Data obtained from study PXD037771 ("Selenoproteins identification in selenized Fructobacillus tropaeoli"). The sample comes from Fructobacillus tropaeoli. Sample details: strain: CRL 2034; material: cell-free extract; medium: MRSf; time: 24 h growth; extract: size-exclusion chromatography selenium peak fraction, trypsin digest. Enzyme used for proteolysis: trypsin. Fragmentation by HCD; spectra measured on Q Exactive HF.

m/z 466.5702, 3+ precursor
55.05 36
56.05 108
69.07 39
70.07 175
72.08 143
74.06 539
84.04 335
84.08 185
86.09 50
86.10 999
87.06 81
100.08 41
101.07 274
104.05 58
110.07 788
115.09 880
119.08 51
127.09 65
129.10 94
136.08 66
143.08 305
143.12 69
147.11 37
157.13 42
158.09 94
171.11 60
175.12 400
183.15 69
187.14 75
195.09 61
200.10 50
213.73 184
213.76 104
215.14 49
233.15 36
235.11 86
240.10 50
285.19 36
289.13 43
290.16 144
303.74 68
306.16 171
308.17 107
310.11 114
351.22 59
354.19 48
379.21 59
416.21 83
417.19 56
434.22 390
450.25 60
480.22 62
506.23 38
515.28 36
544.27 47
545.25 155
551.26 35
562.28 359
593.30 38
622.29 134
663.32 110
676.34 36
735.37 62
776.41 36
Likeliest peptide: AAGLHGDLTQQMR (confident, 99%)
Chemical formula: C57H96N20O19S
Mass error: +0.5 ppm
Intensity explained: 75%
Cleavages seen: 9 of 12
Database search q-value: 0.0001
Observed mass: 1396.689 Da
Identified fragments:
74.06,immonium T
84.04,immonium Q-NH3
86.10,immonium L/I
101.07,immonium Q
104.05,immonium M
110.07,immonium H
115.09,a2
143.08,b2
143.12,internal-GL-CO
158.09,y1-NH3
171.11,internal-GL
175.12,y1
187.14,internal-LT-CO
195.09,internal-HG
200.10,b3
215.14,internal-LT
289.13,y2-NH3
306.16,y2
308.17,internal-GLH
310.11,internal-HGD
379.21,internal-AGLH
416.21,y3-H2O
417.19,y3-NH3
434.22,y3
450.25,b5
544.27,y4-H2O
545.25,y4-NH3
562.28,y4
622.29,b7
663.32,y5
735.37,b8
776.41,y6